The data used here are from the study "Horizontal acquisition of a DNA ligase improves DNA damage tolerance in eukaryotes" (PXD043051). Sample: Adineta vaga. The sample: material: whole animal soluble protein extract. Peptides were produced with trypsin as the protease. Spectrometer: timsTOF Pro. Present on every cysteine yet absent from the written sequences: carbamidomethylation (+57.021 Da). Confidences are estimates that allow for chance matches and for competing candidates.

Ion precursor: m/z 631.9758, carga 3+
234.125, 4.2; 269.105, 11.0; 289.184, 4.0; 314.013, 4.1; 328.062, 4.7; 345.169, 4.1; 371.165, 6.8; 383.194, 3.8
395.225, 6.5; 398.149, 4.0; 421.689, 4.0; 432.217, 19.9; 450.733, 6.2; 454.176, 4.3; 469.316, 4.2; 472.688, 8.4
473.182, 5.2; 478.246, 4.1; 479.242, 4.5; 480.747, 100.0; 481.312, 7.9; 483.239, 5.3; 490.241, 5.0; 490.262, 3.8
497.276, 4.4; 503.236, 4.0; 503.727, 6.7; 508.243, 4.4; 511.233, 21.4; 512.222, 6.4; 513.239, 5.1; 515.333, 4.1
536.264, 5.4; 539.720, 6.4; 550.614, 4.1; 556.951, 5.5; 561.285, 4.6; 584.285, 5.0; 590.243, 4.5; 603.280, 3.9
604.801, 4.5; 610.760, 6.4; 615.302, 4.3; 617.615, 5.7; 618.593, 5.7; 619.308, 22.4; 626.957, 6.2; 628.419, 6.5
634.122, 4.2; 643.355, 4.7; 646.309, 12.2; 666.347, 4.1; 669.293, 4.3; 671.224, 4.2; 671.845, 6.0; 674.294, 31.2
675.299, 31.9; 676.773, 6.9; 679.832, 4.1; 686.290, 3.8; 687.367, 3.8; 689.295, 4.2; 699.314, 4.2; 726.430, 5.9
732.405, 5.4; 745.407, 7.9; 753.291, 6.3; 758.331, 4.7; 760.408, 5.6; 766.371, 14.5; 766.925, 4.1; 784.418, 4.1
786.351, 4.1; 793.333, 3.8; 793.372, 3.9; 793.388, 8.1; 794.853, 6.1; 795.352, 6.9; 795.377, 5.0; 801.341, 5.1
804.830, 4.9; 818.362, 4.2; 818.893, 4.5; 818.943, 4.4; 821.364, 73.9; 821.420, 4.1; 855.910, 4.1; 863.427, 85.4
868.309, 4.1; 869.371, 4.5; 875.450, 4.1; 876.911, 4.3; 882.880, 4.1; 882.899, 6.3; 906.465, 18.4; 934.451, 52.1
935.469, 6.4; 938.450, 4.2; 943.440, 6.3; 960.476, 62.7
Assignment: HMLEYFLPPFEESVR (99%)
PTMs: none
Calculated mass: 1892.9131 Da
Error: -4.0 ppm
Intensity explained: 52%
Bonds covered: 9 of 14
Order not shown by the fragments: H1-M2, L3-E4, E12-R15
Annotated peaks: y4 = 490.26, y5 = 619.31, y6 = 766.37, y7 = 863.43, y7^2 = 432.22, y8 = 960.48, y8^2 = 480.75, b2 = 269.11, b4 = 511.23, b5 = 674.29, b6 = 821.36, b7 = 934.45, y8-NH3 = 943.44, a4 = 483.24, a6 = 793.37, internal-PFEES = 590.24